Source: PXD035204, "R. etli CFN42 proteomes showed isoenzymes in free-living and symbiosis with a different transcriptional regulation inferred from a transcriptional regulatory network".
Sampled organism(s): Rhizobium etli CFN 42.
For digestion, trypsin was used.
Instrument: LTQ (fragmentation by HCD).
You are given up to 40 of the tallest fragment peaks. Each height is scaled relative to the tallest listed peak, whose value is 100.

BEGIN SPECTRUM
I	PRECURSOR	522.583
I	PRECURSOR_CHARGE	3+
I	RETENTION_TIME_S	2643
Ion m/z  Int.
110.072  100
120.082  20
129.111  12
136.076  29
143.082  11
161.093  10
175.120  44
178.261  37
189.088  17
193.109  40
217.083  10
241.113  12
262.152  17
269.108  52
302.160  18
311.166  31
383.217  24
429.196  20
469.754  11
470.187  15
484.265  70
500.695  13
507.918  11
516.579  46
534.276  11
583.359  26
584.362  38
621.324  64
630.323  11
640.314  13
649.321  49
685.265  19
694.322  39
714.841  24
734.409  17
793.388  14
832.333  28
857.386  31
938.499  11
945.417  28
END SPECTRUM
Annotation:
- y1+ +R, 175.120
- y3+ +AH, 383.217
- y4+ +T, 484.265
- y5+ +H, 621.324
- y5++, 311.166
- y6+ +L, 734.409
- y8+ +GF, 938.499
- y8++, 469.754
- y9++ +E, 534.276
- y11++ +TE, 649.321
- y12++ +M, 714.841
- b2+ +HM, 269.108
- b6+, 685.265
- b7+ +F, 832.333
- b8+ +L, 945.417
- y5-H2O++, 302.160
- y11-H2O++, 640.314
- a2+, 241.113
- precursor-H2O+++, 516.579
- Imm-H, 110.072
- Imm-F, 120.082
Hits:
#1 HMTEEGFLHTAHR 0.99
Modifications: none; Calculated monoisotopic mass: 1564.7205 Da; Matched intensity: 63%; From protein: Cytokinin riboside 5'-monophosphate phosphoribohydrolase (RHE_CH01417, Q2KAB6); Observed mass: 1564.727 Da